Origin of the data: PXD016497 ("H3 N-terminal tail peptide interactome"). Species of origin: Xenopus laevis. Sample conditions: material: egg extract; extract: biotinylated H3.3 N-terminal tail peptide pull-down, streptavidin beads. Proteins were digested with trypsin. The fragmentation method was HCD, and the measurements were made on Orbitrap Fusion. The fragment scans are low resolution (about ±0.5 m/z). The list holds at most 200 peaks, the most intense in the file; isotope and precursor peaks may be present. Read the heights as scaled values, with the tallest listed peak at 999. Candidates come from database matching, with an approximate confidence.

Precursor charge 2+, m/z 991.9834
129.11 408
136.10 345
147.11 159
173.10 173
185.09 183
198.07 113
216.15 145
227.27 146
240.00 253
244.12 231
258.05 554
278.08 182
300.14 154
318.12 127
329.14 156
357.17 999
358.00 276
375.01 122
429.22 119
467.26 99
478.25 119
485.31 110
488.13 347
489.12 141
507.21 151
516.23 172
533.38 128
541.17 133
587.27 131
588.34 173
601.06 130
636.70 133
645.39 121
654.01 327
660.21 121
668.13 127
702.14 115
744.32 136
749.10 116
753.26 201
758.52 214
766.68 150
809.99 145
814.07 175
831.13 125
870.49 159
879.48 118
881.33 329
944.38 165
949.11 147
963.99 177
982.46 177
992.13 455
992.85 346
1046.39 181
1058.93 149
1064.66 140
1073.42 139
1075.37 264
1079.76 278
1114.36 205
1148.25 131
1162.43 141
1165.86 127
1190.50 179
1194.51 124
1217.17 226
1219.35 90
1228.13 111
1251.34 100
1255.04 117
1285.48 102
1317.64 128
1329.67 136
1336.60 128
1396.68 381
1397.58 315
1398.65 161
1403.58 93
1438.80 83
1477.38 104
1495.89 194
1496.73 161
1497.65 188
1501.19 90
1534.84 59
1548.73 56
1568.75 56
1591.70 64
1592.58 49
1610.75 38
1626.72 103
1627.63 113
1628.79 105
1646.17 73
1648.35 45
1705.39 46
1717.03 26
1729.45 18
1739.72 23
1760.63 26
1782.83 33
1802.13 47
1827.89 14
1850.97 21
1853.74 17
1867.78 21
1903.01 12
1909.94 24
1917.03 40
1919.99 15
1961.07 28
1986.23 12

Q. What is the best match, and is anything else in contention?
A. [Acetyl]-ASGVMVSDDVVKVFNDMK (prob. 99%)

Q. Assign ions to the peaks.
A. 147.11: y1, 278.08: y2, 507.21: y4, 654.01: y5, 753.26: y6, 881.33: y7, 1079.76: y9, 1194.51: y10, 1396.68: y12, 1495.89: y13, 1626.72: y14, 814.07: y14^2, 1782.83: y16, 258.05: b3, 357.17: b4, 488.13: b5, 587.27: b6, 1329.67: b13, 129.11: y1-H2O, 375.01: y3-H2O, 240.00: b3-H2O, 173.10: a2, 329.14: a4, 358.00: b4 M+1, 489.12: b5 M+1, 1397.58: y12 M+1, 1496.73: y13 M+1, 1627.63: y14 M+1

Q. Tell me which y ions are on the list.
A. y1, y2, y4, y5, y6, y7, y9, y10, y12, y13, y14 and y16.

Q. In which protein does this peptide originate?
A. Cofilin-1-B (cfl1-b, P45593), residues 2 to 19.

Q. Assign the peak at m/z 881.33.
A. That's y7 at m/z 881.33, in other words the last 7 residues (KVFNDMK), charge 1+.

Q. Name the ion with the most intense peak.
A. m/z: 357.17 | Ion: b4 | Description: the first 4 residues (ASGV), charge 1+